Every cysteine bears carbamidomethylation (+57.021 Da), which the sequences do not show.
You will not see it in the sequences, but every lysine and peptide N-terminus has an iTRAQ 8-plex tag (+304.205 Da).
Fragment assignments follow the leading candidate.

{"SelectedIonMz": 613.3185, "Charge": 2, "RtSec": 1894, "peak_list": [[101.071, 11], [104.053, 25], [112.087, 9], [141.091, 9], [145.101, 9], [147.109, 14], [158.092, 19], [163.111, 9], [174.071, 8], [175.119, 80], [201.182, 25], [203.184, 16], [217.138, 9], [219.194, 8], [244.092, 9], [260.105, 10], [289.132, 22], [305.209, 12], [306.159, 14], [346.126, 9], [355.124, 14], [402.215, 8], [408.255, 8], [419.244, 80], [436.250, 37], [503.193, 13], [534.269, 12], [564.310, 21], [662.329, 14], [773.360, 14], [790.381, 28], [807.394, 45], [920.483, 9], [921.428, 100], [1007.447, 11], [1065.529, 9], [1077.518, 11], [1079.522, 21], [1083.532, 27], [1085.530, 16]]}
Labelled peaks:
  175.119 y1 +R
  306.159 y2 +M
  419.244 y3 +L
  534.269 y4 +D
  662.329 y5 +Q
  790.381 y6 +Q
  436.250 b1 +M
  564.310 b2 +Q
  807.394 b4 +QD
  920.483 b5 +L
  158.092 y1-NH3
  289.132 y2-NH3
  402.215 y3-NH3
  773.360 y6-NH3
  408.255 a1
  244.092 internal QD
  101.071 imm(Q)
  104.053 imm(M)
  112.087 imm(R-NH3)
Candidate: MQQDLMR
Match probability: 0.99
Calculated mass: 1224.6262 Da
Explained intensity: 56%
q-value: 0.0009

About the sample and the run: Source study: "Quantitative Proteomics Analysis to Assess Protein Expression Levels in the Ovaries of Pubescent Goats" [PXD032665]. The sample is from Capra hircus. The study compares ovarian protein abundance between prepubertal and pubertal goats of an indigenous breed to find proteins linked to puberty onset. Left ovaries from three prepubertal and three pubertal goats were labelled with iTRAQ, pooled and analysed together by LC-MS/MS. Conditions of this sample: strain: Anhui white goat; material: ovary; itraq mix: prepubertal and pubertal ovaries. Proteins were digested with trypsin. Instrument used: Q Exactive HF.